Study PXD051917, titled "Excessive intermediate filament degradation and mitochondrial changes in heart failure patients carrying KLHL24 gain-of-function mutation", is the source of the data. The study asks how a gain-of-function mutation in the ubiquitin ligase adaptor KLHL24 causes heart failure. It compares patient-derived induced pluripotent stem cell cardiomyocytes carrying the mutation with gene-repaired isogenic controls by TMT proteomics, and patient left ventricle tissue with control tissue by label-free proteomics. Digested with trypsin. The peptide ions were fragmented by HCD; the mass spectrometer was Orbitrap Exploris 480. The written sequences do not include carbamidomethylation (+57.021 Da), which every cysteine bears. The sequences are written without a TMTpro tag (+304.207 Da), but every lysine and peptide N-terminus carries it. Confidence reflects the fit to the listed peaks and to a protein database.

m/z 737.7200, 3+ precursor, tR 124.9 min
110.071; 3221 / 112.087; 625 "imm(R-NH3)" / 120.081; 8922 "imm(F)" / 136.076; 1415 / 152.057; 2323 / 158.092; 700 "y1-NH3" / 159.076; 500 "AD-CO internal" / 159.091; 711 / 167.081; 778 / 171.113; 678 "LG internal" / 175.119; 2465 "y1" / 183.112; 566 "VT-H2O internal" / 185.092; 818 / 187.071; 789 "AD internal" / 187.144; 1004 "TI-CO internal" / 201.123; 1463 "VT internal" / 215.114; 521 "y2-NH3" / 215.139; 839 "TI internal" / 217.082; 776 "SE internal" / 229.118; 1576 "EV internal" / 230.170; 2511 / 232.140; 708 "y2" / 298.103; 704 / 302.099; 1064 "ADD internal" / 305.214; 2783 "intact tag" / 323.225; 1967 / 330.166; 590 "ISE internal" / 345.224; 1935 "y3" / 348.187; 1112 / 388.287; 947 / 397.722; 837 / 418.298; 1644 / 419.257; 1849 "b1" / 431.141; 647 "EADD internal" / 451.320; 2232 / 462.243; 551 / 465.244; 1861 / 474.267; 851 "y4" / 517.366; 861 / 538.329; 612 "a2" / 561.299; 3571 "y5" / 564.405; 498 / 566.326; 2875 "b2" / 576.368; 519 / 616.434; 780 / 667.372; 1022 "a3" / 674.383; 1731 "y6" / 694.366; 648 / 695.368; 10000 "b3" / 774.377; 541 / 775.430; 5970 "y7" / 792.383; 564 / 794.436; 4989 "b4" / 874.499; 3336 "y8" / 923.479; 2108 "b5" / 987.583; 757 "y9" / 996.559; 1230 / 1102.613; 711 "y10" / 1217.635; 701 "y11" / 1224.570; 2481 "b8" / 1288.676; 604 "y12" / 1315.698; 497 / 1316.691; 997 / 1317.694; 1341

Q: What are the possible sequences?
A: NFEVEADDLVTISELGR
Chance of being right: 0.99
Could also be: none

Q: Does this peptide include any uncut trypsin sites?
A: The peptide contains none.

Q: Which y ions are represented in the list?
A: y1, y2, y3, y4, y5, y6, y7, y8, y9, y10, y11 and y12.

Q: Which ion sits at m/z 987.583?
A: What appears at m/z 987.583 is y9, namely the last 9 residues (LVTISELGR), charge 1+.